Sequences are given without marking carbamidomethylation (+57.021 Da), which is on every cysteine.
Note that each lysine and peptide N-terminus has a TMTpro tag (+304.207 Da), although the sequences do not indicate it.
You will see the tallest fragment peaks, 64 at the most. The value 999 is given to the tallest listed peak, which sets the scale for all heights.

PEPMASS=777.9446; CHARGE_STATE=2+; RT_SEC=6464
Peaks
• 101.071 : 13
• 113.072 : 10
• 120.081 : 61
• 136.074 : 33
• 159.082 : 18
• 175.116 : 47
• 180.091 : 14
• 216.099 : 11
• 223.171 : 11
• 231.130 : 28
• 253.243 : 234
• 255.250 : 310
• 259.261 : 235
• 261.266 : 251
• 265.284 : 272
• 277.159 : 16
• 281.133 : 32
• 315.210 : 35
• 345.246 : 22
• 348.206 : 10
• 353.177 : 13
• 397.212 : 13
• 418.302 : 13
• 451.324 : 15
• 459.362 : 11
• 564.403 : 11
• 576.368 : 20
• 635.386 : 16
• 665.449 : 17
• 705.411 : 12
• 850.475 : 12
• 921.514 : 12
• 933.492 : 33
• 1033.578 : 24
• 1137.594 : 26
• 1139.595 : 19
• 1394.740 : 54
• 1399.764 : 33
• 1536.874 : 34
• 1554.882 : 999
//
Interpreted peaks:
y1	175.116
y5	635.386
y7	850.475
y10	1137.594
b1	418.302
b3	576.368
b4	705.411
b7	1033.578
precursor	1554.882
imm Q	101.071
imm F	120.081
Plausible peptides:
1) LGTESQIFISR | probable, 85%
2) something else | outside chance, 15%
Elemental formula: C63[13C]7H116N16[15N]2O21 | Monoisotopic mass: 1553.8738 Da | Error: +0.5 ppm | Matched intensity: 41% | Backbone bonds with an ion: 6 of 10 | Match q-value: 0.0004 | Measured neutral mass: 1553.875 Da

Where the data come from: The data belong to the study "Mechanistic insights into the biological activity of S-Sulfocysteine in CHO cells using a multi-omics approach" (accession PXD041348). The biological material was derived from Cricetulus griseus. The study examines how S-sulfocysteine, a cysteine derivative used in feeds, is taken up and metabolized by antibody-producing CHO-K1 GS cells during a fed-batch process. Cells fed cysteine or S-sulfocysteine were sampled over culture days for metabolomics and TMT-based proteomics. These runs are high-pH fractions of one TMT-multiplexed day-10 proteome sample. Recorded for this sample: run type: fraction series; strain: CHO-K1 GS; material: cells; extract: tryptic peptides, high pH reversed-phase fraction; fraction: fraction 3. Digestion enzyme: trypsin. The data come from timsTOF Pro.